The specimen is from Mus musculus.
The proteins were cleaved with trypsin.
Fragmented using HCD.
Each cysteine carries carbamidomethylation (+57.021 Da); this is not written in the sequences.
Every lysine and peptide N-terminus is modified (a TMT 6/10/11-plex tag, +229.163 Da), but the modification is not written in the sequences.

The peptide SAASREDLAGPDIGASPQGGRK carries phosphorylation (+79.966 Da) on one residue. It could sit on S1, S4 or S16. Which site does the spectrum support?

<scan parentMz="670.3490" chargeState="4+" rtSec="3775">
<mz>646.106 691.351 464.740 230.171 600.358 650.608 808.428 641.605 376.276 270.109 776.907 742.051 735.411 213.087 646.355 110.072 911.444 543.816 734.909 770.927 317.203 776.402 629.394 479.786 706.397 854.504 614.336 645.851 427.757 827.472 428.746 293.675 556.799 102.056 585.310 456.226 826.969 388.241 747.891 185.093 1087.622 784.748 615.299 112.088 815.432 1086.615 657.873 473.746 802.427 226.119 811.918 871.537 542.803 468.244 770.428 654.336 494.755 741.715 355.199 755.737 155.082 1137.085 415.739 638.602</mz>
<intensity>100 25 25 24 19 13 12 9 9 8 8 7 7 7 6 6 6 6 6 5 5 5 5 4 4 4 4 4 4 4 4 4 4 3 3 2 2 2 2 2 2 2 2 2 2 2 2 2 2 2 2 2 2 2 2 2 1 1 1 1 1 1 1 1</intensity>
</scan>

S4, not S1, is consistent with b1+ at 317.203 and b2+ at 388.241. The observation of y9++ at 543.816, y10++ at 600.358 and y13++ at 734.909 is consistent with S4 and inconsistent with S16. The site is S4, that is, SAAS(ph)REDLAGPDIGASPQGGRK.

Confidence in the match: 98%
Peak labels:
102.056  immonium E
112.088  immonium R-NH3
226.119  int. AGP
230.171  cleaved tag
270.109  int. GPD
317.203  b1+
376.276  y1+
388.241  b2+
427.757  y6-NH3++
464.740  b7-H3PO4++
479.786  y7++
543.816  y9++
556.799  b9-H3PO4++
585.310  b10-H3PO4++
600.358  y10++
629.394  y4-NH3+
645.851  p-H3PO4++++
657.873  y11++
691.351  b12-H3PO4++
706.397  y12++
734.909  y13++
735.411  y13++ isotope
747.891  b13-H3PO4++
770.428  y14++
776.402  b14-H3PO4++
776.907  b14-H3PO4++ isotope
811.918  b15-H3PO4++
826.969  y15++
827.472  y15++ isotope
854.504  y6-NH3+
871.537  y6+
1086.615  y9+
1087.622  y9+ isotope